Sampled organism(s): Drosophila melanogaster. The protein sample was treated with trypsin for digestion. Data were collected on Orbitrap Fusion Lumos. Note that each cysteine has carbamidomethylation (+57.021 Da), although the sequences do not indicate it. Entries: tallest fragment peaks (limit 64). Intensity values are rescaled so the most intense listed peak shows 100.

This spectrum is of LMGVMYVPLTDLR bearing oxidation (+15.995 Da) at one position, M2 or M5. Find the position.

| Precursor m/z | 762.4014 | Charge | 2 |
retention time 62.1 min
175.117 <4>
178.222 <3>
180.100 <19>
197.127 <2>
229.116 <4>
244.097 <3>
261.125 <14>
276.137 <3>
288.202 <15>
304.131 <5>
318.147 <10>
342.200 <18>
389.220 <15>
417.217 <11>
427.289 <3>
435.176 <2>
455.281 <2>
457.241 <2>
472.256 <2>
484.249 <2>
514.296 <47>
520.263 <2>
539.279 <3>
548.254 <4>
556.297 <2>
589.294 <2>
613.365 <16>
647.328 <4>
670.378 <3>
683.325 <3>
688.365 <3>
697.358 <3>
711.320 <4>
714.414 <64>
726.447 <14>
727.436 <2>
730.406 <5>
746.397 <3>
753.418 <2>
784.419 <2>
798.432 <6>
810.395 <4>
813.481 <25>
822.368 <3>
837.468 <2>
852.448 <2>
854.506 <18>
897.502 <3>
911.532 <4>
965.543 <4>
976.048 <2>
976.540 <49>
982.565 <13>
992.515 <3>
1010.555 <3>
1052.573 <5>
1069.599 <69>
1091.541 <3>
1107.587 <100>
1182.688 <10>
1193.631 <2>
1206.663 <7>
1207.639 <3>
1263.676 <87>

The modification is on M2: LM[+15.9949]GVMYVPLTDLR. When tested against b2 at 261.125, y9 at 1107.587 and y11 at 1263.676, the placement at M2 holds and the placement at M5 does not.

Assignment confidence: 0.99
Ion assignments: 175.117 [y1], 197.127 [b2-64], 229.116 [int. DL], 261.125 [b2], 288.202 [y2], 304.131 [int. M[+15.9949]GV], 318.147 [b3], 389.220 [a4], 417.217 [b4], 435.176 [int. M[+15.9949]GVM], 520.263 [a5], 548.254 [b5], 683.325 [a6], 697.358 [y12-17^2], 711.320 [b6], 714.414 [y6], 730.406 [parent-64^2], 810.395 [b7], 813.481 [y7], 976.540 [y8], 1107.587 [y9], 1206.663 [y10], 1263.676 [y11]